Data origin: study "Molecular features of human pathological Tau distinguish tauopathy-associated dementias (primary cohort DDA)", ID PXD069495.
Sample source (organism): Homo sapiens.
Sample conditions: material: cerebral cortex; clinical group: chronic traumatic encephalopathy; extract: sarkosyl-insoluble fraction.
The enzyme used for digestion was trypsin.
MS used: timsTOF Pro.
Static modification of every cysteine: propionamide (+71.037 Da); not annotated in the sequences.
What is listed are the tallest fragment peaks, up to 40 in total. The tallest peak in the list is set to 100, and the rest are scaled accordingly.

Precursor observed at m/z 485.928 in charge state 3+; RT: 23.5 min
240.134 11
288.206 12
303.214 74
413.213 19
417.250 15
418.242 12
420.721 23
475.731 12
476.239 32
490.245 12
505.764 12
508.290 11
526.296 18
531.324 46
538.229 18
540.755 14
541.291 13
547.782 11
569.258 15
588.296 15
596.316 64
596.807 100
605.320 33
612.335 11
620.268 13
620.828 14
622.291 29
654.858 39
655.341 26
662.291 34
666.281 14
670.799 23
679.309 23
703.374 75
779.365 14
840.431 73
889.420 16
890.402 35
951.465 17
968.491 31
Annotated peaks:
y2+ +KR: 303.214
y3+ +D: 418.242
y4+ +I: 531.324
y6+ +GD: 703.374
y7+ +H: 840.431
y7++: 420.721
y8+ +Q: 968.491
y9++ +L: 541.291
y10++ +Q: 605.320
y11++ +V: 654.858
y8-NH3+: 951.465
y8-NH3++: 476.239
y10-H2O++: 596.316
y10-NH3++: 596.807
First choice: FVQLQHGDIDKR
Estimated confidence: confident
Other possibilities: none close
Molecular formula: C64H102N20O19
Theoretical neutral mass: 1454.7630 Da
Explained intensity: 58%
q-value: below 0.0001
Protein match: Cytoplasmic polyadenylation element-binding protein 2 (CPEB2, Q7Z5Q1)
Residues: 503-514
Taxon: Homo sapiens
Order not fixed by the main ion series: G7-D8, K11-R12